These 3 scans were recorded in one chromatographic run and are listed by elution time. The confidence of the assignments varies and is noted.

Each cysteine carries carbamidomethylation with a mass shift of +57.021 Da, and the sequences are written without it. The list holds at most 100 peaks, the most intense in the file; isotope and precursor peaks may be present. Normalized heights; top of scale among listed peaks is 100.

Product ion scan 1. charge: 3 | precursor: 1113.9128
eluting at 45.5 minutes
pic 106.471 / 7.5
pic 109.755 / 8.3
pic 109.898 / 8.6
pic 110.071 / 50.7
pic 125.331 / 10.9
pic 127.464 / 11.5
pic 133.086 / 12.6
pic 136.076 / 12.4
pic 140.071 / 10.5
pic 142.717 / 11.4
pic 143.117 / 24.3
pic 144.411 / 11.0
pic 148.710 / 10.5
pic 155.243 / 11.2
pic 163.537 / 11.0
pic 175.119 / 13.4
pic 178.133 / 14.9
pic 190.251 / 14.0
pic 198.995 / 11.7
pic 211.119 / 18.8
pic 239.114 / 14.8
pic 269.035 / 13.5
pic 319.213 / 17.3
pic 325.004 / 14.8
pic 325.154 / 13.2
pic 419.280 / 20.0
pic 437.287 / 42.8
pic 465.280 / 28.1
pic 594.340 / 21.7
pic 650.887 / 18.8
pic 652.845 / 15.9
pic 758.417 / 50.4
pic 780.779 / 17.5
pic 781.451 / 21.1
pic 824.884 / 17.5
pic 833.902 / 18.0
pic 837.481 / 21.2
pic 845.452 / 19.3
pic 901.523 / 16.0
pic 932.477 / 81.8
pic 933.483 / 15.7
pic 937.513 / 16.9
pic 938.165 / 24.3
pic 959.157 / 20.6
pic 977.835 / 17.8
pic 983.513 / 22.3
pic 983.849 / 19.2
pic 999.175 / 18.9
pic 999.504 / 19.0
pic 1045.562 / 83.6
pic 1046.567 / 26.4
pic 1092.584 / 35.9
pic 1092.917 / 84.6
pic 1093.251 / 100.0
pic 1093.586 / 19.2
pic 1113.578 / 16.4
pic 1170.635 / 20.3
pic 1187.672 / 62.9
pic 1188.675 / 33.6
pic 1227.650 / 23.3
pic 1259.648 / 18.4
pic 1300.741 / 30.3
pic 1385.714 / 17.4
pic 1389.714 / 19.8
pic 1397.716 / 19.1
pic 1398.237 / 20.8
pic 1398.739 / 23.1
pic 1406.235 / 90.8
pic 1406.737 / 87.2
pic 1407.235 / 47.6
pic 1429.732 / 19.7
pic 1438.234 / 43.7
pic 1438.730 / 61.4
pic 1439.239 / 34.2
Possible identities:
1) IITHPNFNGNTLDNDIM[Oxidation]LIK[Methyl]LSSPATLNSR: tentative
Peaks accounted for: 110.07 (immonium H), 175.12 (y1), 211.12 (internal TH-CO), 239.11 (internal TH), 437.29 (a4), 465.28 (b4), 594.34 (y11(2+)), 650.89 (y12(2+)), 652.85 (b12-H2O(2+)), 758.42 (y7), 824.88 (b15-H2O(2+)), 833.90 (b15(2+)), 837.48 (y15(2+)), 845.45 (y8), 932.48 (y9), 933.48 (y9 iso1), 1045.56 (y10), 1046.57 (y10 iso1), 1092.58 (precursor-CH4SO(3+)), 1092.92 (precursor-CH4SO(3+) iso1), 1093.25 (precursor-CH4SO(3+) iso2), 1093.59 (precursor-CH4SO(3+) iso3), 1170.64 (y11-NH3), 1187.67 (y11), 1188.68 (y11 iso1), 1300.74 (y12), 1389.71 (y25(2+)), 1406.24 (y26-CH4SO(2+)), 1406.74 (y26-CH4SO(2+) iso1), 1407.24 (y26-CH4SO(2+) iso2), 1429.73 (y26-NH3(2+)), 1438.23 (y26(2+)), 1438.73 (y26(2+) iso1), 1439.24 (y26(2+) iso2)

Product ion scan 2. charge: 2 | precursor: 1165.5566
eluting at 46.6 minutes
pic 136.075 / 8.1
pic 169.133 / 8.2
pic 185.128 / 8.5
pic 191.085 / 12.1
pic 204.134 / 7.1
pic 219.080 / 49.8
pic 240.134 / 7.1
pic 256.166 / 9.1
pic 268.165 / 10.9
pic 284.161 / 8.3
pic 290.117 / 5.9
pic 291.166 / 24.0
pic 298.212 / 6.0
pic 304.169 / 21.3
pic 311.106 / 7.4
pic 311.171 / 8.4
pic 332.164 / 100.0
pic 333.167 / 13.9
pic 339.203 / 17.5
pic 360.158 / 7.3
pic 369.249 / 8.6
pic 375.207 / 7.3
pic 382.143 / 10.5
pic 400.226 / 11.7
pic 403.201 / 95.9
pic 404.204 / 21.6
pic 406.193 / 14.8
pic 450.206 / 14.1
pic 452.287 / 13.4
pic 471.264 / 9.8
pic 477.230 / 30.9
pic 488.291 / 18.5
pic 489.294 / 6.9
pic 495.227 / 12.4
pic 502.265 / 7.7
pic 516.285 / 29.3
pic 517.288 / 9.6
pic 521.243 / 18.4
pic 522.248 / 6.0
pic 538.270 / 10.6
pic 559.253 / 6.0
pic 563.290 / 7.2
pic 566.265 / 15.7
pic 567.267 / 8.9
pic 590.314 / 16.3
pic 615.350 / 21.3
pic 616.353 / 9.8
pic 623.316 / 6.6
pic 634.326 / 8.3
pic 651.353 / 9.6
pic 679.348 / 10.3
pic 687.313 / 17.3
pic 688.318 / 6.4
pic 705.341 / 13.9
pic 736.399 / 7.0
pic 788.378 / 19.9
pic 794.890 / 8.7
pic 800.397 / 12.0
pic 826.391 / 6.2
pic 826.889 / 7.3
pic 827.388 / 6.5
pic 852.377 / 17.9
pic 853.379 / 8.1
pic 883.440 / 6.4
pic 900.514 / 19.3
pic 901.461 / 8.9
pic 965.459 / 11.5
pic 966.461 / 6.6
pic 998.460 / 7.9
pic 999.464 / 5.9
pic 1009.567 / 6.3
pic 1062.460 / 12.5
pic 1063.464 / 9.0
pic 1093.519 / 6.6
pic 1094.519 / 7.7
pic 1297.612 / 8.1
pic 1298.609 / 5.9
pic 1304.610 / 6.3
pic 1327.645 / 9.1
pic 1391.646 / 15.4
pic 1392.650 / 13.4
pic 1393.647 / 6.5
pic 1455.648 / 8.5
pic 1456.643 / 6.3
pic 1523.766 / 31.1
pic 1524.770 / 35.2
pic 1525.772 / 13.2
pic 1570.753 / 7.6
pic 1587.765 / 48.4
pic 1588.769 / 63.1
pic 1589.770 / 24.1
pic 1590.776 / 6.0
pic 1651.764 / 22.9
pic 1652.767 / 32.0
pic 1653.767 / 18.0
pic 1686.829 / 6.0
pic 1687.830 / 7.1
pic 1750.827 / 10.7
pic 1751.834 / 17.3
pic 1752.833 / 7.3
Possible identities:
1) M[Oxidation]ALALYPVSM[Dioxidation]QQIMDIADSGK: tentative
2) M[Oxidation]ALALYPVSMQQIM[Dioxidation]DIADSGK: doubtful
The site of the modification is ambiguous.
Peaks accounted for (best match): 136.08 (immonium Y), 191.09 (a2), 204.13 (y2), 219.08 (b2), 256.17 (internal ALA), 268.17 (b3-CH4SO), 284.16 (internal PVS), 291.17 (y3), 298.21 (internal LAL), 304.17 (a3), 332.16 (b3), 333.17 (b3 iso1), 339.20 (b4-CH4SO), 360.16 (internal IMD), 369.25 (internal ALAL), 375.21 (a4), 403.20 (b4), 404.20 (b4 iso1), 406.19 (y4), 452.29 (b5-CH4SO), 477.23 (y5), 488.29 (a5), 489.29 (a5 iso1), 516.29 (b5), 517.29 (b5 iso1), 590.31 (y6), 615.35 (b6-CH4SO), 616.35 (b6-CH4SO iso1), 651.35 (a6), 679.35 (b6), 705.34 (y7), 826.39 (y15(2+)), 826.89 (y15(2+) iso1), 827.39 (y15(2+) iso2), 1455.65 (y13), 1456.64 (y13 iso1), 1651.76 (y15), 1652.77 (y15 iso1), 1653.77 (y15 iso2)

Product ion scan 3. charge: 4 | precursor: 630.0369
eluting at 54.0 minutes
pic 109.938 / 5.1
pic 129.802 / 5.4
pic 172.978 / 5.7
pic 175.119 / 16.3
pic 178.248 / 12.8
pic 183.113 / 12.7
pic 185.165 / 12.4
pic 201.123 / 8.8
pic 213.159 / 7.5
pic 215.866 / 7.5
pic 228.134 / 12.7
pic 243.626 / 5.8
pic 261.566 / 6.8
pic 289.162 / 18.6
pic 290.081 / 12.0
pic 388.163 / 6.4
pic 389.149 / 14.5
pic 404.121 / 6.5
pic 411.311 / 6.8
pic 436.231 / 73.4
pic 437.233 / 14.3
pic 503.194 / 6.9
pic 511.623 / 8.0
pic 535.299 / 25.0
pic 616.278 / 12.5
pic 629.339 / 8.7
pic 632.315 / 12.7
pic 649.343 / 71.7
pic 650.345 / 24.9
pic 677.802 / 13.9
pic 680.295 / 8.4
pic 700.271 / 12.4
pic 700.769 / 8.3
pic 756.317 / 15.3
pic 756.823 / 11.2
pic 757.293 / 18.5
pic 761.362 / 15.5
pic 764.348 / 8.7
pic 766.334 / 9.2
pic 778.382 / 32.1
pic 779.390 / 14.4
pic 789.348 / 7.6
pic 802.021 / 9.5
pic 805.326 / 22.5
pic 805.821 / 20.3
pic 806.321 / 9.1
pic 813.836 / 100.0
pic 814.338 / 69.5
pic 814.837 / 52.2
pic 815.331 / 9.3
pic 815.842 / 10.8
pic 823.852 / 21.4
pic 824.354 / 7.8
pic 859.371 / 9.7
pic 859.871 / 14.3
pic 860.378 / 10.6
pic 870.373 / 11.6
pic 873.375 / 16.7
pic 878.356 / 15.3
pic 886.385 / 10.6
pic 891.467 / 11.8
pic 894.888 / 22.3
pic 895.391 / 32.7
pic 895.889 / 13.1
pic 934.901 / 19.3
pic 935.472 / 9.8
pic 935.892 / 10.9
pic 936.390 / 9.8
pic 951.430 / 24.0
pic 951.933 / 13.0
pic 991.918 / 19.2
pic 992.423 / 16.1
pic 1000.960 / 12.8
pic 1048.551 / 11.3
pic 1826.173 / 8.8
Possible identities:
1) LNCEVIAADATSVEDLENVFNR with a calcium ion in place of two protons (+37.947 Da) (unlocalised): fairly confident
Peaks accounted for: 175.12 (y1), 185.17 (internal VI-CO), 213.16 (internal VI), 228.13 (b2), 289.16 (y2), 290.08 (internal CE), 388.16 (b3), 389.15 (internal CEV), 404.12 (internal NCE), 436.23 (y3), 437.23 (y3 iso1), 503.19 (internal NCEV), 535.30 (y4), 616.28 (b5), 632.32 (y5-NH3), 649.34 (y5), 650.35 (y5 iso1), 680.30 (y11(2+)), 761.36 (y6-NH3), 766.33 (y13(2+)), 778.38 (y6), 779.39 (y6 iso1), 823.85 (y14(2+)), 824.35 (y14(2+) iso1), 859.37 (y15(2+)), 859.87 (y15(2+) iso1), 860.38 (y15(2+) iso2), 886.39 (y16-NH3(2+)), 891.47 (y7), 894.89 (y16(2+)), 895.39 (y16(2+) iso1), 895.89 (y16(2+) iso2), 951.43 (y17(2+)), 951.93 (y17(2+) iso1), 1000.96 (y18(2+))

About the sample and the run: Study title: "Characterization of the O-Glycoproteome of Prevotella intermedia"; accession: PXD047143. Taxon: Prevotella intermedia ATCC 25611 = DSM 20706. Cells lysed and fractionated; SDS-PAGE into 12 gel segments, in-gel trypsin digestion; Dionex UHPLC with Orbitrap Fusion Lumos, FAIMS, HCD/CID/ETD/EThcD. Conditions of this sample: strain: ATCC 25611. The digesting enzyme was trypsin. The spectra were recorded on Orbitrap Fusion Lumos.